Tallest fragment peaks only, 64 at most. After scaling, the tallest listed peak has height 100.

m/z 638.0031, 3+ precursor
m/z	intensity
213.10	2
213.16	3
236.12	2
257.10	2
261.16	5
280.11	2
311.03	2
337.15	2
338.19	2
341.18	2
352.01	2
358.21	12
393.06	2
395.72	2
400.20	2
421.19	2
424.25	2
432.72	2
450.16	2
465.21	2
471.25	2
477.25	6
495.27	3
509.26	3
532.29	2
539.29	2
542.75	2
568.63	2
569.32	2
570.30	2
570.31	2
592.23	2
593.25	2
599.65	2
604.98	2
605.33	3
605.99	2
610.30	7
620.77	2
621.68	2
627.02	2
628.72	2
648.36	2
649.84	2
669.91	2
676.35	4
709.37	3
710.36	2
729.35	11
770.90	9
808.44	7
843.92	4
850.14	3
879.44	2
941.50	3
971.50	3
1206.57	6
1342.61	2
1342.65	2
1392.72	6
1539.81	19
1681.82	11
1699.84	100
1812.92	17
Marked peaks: {"261.16": "y2 +NK", "358.21": "y3 +P", "495.27": "y4 +H", "610.30": "y5 +D", "709.37": "y6 +V", "808.44": "y7 +V", "971.50": "y8 +Y", "570.30": "y10^2 +PA", "1392.72": "y12 +RP", "1539.81": "y13 +F", "1699.84": "y14 +C[Carbamidomethyl]", "1812.92": "y15 +I", "604.98": "y15^3", "213.16": "b2 +VI", "676.35": "b5 +C[Carbamidomethyl]FR", "941.50": "b8 +PPA", "471.25": "b8^2", "341.18": "y3-17", "395.72": "y7-18^2", "477.25": "y8-18^2", "1681.82": "y14-18", "421.19": "int. IC[Carbamidomethyl]F"}
What it could be:
1. VIC[Carbamidomethyl]FRPPAYVVDHPNK 0.99
Modified residues: carbamidomethylation on C3 | Calculated monoisotopic mass: 1910.9825 Da | Precursor mass error: +2.6 ppm | Intensity explained: 68% | Bond coverage: 13 of 15 | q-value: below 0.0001 | Taxon: Caulobacter vibrioides

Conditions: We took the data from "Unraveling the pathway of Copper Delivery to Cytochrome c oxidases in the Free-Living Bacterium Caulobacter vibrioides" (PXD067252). Species sampled: Caulobacter vibrioides NA1000. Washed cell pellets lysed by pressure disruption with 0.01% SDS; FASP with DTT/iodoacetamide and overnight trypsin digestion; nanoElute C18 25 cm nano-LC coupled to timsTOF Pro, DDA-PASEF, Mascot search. Sample details: strain: NA1000; material: whole cells. Proteolytic enzyme: trypsin. Mass spectrometer used: timsTOF Pro.